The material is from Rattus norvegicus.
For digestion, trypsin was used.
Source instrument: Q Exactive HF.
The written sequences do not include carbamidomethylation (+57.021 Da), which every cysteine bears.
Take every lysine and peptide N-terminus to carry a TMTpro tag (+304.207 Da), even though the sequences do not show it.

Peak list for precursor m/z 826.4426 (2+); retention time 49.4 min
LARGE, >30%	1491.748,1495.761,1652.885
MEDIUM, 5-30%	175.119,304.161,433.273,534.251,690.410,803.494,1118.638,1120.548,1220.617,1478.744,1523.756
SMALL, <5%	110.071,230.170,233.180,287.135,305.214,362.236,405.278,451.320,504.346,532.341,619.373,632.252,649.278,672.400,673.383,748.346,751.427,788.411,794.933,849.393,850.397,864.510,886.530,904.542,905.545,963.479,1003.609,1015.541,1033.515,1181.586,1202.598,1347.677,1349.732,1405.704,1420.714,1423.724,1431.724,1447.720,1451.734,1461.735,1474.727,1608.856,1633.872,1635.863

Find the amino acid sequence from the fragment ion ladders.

The precursor has m/z 826.4426 and charge 2+, which gives a neutral mass of 1650.871 Da.

From a start of water plus a proton (19.018), the y ions read from the C-terminal end:
y1 175.119: +156.101 = R
y2 304.161: +129.042 = E
y4 534.251: +230.090 = a gap (could be E + T, or M + V, in either order)
y5 649.278: +115.027 = D
y6 748.346: +99.068 = V
y7 849.393: +101.047 = T
y9 1033.515: +184.122 = a gap (could be A + L/I, in either order)
y10 1120.548: +87.033 = S
Going from the last y ion to the whole peptide (MH+): 531.33 = a gap (could be A + R, or L/I + N, or Q + V, after taking off the terminal +304.21, in either order)

Reading from the N-terminal end, the b series starts at a proton (1.007):
b1 433.273: +432.266 = Q with the terminal +304.21
b2 532.341: +99.068 = V
b3 619.373: +87.032 = S
b4 690.410: +71.037 = A
b5 803.494: +113.084 = L/I
b6 904.542: +101.048 = T
b7 1003.609: +99.067 = V
b8 1118.638: +115.029 = D

So far the sequence reads QVSALTVD{230.090}ER, with masses in place of the unread parts. L stands for leucine or isoleucine, which have the same mass.

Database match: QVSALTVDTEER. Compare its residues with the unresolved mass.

The gap of 230.090 is TE, calculated 230.090.
Peptide mass: 1650.875 Da (calculated).

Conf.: confident
Annotated peaks:
175.119 y1
287.135 y2-NH3
304.161 y2
305.214 cleaved tag
405.278 a1
433.273 b1
504.346 a2
532.341 b2
534.251 y4
619.373 b3
632.252 y5-NH3
649.278 y5
672.400 b4-H2O
673.383 b4-NH3
690.410 b4
748.346 y6
803.494 b5
849.393 y7
886.530 b6-H2O
904.542 b6
905.545 b6 isotope
1003.609 b7
1033.515 y9
1118.638 b8
1120.548 y10
1202.598 y11-NH3